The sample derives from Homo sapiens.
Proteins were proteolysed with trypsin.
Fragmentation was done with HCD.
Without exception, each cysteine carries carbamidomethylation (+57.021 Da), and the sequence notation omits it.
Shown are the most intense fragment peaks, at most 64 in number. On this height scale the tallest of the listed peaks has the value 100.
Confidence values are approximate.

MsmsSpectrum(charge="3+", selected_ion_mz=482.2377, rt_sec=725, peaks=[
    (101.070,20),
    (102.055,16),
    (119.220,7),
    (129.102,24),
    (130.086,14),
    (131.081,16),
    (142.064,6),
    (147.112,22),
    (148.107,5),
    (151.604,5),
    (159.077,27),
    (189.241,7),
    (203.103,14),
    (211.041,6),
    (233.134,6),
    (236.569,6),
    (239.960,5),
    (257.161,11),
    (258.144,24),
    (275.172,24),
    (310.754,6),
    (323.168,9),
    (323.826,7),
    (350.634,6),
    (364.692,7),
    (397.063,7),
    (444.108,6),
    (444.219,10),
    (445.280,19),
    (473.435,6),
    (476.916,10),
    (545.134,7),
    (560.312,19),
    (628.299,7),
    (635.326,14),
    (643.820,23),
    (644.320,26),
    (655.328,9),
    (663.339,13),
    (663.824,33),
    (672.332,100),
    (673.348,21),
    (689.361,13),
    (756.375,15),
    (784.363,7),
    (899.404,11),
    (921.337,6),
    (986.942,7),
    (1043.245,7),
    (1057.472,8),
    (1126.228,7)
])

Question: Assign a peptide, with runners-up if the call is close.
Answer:
- TGERPSQEN(deam)GIQK (prob. 99%)

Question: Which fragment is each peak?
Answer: 672.33 [y12^2]; 663.82 [y12-NH3^2]; 159.08 [b2]; 644.32 [y11^2+i]; 129.10 [y1-H2O]; 275.17 [y2]; 258.14 [y2-NH3]; 643.82 [y11^2]; 147.11 [y1]; 101.07 [imm Q]; 560.31 [y5]; 445.28 [y4]; 131.08 [a2]; 102.06 [imm E]; 756.38 [b7]; 130.09 [y1-NH3]; 663.34 [y12-H2O^2]; 257.16 [y2-H2O]; 444.22 [b4]; 1057.47 [b10]; 628.30 [b6]

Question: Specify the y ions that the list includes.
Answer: y1, y2, y4, y5, y11 and y12.

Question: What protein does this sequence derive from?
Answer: Oxysterol-binding protein-related protein 2 (OSBPL2, Q9H1P3), residues 47 to 59.